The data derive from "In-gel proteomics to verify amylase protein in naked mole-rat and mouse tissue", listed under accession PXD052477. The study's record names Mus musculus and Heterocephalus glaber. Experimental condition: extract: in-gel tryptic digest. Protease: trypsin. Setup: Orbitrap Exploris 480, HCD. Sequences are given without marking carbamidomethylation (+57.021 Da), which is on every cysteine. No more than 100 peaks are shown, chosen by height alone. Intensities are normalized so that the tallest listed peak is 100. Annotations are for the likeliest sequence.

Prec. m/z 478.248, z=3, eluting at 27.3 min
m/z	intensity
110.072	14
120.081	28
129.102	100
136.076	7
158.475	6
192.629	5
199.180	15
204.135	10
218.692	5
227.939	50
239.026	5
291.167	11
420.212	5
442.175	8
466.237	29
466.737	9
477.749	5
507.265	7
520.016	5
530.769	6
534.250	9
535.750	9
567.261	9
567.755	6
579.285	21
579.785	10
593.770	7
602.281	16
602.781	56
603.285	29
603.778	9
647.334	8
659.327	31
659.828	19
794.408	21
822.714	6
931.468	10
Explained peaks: y2 +GK = 204.135, y3 +S = 291.167, y4 +E = 420.212, y5 +N = 534.250, y6 +L = 647.334, y7 +F = 794.408, y8 +H = 931.468, y8^2 = 466.237, y10^2 +PE = 579.285, b8^2 = 507.265, y1-H2O = 129.102, imm. H = 110.072, imm. F = 120.081, y8^2+i = 466.737, y10^2+i = 579.785
Hits:
#1 FKPEHFLNESGK [0.99]
Elemental formula: C66H97N17O19 | Calculated monoisotopic mass: 1431.7147 Da | Matched intensity: 48% | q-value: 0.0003 | Observed mass: 1431.722 Da | Order taken from the database: F1-K2, P3-E4, G11-K12